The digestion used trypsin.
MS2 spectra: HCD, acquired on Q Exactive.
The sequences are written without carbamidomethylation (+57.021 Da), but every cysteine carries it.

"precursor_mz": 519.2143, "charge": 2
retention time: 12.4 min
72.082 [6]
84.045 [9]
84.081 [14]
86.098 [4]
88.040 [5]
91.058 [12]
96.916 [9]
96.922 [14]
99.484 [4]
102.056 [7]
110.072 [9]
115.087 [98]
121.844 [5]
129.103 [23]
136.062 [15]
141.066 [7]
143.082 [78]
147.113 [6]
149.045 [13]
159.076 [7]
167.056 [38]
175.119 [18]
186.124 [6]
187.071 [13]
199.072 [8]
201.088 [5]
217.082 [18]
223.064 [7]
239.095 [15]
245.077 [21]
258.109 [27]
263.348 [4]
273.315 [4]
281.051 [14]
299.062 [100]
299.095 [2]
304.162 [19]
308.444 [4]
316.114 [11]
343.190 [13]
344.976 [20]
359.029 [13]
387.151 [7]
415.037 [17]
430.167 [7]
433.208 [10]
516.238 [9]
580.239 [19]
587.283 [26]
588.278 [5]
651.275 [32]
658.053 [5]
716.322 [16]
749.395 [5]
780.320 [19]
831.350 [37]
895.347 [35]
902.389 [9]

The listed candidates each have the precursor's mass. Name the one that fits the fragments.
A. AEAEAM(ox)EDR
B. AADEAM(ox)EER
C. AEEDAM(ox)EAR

Answer: B

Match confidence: 99%
Labelled peaks: Imm-E-H2O = 84.045 | Imm-D = 88.040 | Imm-E = 102.056 | a2 = 115.087 | b2 = 143.082 | y1 = 175.119 | b3 = 258.109 | y2 = 304.162 | internal ADE = 316.114 | b4 = 387.151 | y3 = 433.208 | y4-CH4SO = 516.238 | y4 = 580.239 | y5-CH4SO = 587.283 | y5 = 651.275 | y6-CH4SO = 716.322 | y6 = 780.320 | y7-CH4SO = 831.350 | y7 = 895.347 | y8-CH4SO = 902.389